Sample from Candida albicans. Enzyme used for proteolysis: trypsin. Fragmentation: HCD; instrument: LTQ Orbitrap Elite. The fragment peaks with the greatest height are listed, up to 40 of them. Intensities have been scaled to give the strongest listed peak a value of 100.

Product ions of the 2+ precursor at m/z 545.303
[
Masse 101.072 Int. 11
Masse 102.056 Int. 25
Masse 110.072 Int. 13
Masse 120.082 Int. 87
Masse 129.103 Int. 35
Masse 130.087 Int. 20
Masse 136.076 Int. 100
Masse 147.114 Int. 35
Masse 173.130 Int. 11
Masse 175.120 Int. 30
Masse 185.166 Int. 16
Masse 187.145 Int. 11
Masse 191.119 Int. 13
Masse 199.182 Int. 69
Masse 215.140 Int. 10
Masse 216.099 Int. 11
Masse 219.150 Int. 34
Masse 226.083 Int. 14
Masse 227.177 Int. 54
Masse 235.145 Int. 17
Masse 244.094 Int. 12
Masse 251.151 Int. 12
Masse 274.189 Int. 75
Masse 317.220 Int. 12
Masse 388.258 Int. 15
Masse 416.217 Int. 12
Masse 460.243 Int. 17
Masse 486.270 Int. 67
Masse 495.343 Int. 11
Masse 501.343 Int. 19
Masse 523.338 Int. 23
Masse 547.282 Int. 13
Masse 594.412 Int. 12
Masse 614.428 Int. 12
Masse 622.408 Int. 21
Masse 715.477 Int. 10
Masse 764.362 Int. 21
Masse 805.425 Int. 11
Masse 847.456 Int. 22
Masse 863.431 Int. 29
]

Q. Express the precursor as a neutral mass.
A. 1088.591 Da; that is (m/z − 1.00728) times 2.

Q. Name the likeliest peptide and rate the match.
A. ILVYDPDVR
Est. probability: 99%

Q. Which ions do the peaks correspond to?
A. Y immonium (136.076), y2 (274.189), a2 (199.182), y4 (486.270), b2 (227.177), y1 (175.120), y7 (863.431), y6 (764.362)

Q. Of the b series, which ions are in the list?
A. b2.